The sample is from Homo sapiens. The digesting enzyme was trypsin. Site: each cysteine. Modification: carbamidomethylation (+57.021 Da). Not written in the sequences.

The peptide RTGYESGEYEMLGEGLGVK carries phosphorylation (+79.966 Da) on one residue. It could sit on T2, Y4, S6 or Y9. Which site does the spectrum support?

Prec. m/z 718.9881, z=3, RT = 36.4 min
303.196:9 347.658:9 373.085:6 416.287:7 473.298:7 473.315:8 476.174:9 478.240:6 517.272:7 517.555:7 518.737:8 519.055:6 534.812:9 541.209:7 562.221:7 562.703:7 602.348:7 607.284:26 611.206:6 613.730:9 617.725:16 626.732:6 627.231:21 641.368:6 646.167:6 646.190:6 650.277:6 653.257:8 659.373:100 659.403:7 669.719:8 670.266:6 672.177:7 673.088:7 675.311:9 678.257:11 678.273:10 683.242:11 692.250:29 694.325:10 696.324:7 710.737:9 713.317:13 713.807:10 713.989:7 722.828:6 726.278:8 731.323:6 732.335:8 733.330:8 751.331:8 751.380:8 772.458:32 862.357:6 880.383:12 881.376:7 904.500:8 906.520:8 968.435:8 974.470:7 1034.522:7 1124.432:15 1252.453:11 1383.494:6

The modified residue is Y9: RTGYESGEY(+79.97)EMLGEGLGVK. Agreement with b6 2+ at 347.658, b6 at 694.325 and b8 at 880.383 is found for Y9 but not for S6. Ion evidence (b5 at 607.284, b6 at 694.325 and b8 at 880.383) fits Y9, not Y4. It is Y9, and not T2, that fits b5 at 607.284, b6 at 694.325 and b8 at 880.383.

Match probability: 99%
Matched peaks:
- y4, 416.287
- y5, 473.315
- y6, 602.348
- y7, 659.373
- y8, 772.458
- y13 2+, 731.323
- b4, 478.240
- b5, 607.284
- b6, 694.325
- b6 2+, 347.658
- b7, 751.331
- b8, 880.383
- b10, 1252.453
- b10 2+, 626.732
- b11, 1383.494
- b11 2+, 692.250
- y7-H2O, 641.368
- b7-H2O, 733.330
- b8-H2O, 862.357
- b10-H2O 2+, 617.725
- b11-H2O 2+, 683.242
- precursor-NH3 3+, 713.317